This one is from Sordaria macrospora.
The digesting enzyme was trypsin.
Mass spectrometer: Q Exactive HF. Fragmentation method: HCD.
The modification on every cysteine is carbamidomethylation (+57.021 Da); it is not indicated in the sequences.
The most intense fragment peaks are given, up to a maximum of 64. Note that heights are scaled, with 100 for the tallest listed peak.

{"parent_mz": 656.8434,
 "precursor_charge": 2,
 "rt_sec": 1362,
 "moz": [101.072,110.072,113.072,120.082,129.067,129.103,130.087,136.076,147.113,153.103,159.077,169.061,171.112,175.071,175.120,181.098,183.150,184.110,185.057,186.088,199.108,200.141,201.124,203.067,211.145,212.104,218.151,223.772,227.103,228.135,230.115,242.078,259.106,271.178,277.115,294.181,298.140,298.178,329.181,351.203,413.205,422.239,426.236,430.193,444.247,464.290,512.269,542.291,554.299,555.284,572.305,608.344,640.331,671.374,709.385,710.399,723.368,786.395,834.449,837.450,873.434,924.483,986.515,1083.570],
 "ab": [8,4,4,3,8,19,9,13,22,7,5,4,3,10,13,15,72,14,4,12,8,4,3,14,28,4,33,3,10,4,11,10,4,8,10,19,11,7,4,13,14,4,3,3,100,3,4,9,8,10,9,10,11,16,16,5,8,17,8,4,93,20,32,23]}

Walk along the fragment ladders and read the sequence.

The neutral mass of the precursor (m/z 656.8434, 2+) is 1311.672 Da.

y-ion ladder, read starting at the C-terminus, from H2O plus a proton (19.018):
y1 147.113: +128.095 = K
y2 218.151: +71.038 = A
y4 444.247: +226.096 = maybe E + P; order not shown
y5 572.305: +128.058 = Q
y6 671.374: +99.069 = V
y7 786.395: +115.021 = D
y8 873.434: +87.039 = S
y9 986.515: +113.081 = L/I
y10 1083.570: +97.055 = P
Spacing between the final y ion and MH+: 229.11 = maybe Q + T; order not shown

The b ions, taken from the N-terminus, build up from a proton (1.007):
b(n) 129.067: +128.060 = maybe Q, or A + G; order not shown
b(n) 230.115: +101.048 = T

So far the sequence reads <gap 128.060>TPLSDVQ<gap 226.096>AK, with masses in place of the unread parts. L stands for leucine or isoleucine, which have the same mass.

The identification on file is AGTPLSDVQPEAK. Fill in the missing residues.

AG accounts for the 128.060 gap (calc. 128.059).
PE accounts for the 226.096 gap (calc. 226.095).
Calculated mass 1311.667 Da; observed 1311.672 Da.

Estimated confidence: very high
Annotation: 444.25 (y4) | 873.43 (y8) | 183.15 (int PL-CO) | 218.15 (y2) | 986.52 (y9) | 211.15 (int PL) | 1083.57 (y10) | 147.11 (y1) | 129.10 (y1-H2O) | 786.40 (y7) | 671.37 (y6) | 181.10 (int TP-H2O) | 203.07 (int SD) | 413.21 (int PLSD) | 298.14 (int PEA) | 640.33 (int PLSDVQ) | 230.12 (b3) | 555.28 (y5-NH3) | 227.10 (int PE) | 175.07 (int SD-CO) | 572.31 (y5) | 542.29 (y10^2+) | 130.09 (y1-NH3) | 554.30 (y5-H2O) | 101.07 (a2) | 723.37 (b8-H2O) | 199.11 (int TP) | 129.07 (b2) | 298.18 (int PLS) | 159.08 (int GT) | 200.14 (y2-H2O) | 228.14 (int VQ) | 185.06 (int SD-H2O) | 329.18 (y3-H2O) | 212.10 (b3-H2O) | 422.24 (b5-H2O) | 171.11 (int TP-CO) | 201.12 (y2-NH3) | 426.24 (y4-H2O) | 430.19 (int SDVQ)